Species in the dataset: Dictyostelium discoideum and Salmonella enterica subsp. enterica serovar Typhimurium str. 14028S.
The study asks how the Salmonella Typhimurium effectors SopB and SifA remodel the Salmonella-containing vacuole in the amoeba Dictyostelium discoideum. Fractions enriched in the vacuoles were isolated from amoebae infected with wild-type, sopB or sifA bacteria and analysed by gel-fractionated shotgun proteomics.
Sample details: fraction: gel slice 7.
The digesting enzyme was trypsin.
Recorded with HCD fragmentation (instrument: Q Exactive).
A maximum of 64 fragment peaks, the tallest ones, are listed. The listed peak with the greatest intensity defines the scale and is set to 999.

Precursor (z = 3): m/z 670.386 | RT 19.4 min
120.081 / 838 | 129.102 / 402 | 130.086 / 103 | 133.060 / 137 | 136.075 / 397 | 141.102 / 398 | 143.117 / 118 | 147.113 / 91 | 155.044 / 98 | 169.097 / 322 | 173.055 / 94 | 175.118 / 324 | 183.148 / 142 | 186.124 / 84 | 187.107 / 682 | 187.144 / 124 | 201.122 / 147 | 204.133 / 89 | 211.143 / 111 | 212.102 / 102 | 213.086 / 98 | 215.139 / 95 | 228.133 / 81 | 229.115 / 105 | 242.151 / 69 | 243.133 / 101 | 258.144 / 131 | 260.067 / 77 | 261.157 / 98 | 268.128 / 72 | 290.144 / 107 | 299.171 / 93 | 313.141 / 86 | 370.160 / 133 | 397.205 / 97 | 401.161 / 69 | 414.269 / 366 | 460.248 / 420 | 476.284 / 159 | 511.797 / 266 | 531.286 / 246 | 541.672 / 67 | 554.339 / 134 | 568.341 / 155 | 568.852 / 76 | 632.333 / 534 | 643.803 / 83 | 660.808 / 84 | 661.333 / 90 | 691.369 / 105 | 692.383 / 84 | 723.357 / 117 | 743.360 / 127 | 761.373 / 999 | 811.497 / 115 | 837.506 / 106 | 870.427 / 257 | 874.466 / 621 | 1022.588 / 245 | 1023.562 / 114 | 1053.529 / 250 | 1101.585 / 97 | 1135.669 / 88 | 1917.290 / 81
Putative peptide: APITGK[+57.0215]LVANLIETAGIDR, 50% / [+57.0215]-APITGKLVANLIETAGIDR, 20%
Ion assignments for the leading candidate:
  141.102 a2
  169.097 b2
  175.118 y1
  183.148 int PI-CO
  187.144 int IT-CO
  201.122 int ID-CO
  211.143 int PI
  215.139 int IT
  228.133 int NL
  229.115 int ID
  243.133 int IE
  290.144 y2
  299.171 int ANL
  460.248 y4
  511.797 b10 2+
  531.286 y5
  568.341 b11 2+
  632.333 y6
  743.360 y7-H2O
  761.373 y7
  837.506 b8
  874.466 y8
  1022.588 b10
  1101.585 y10
  1135.669 b11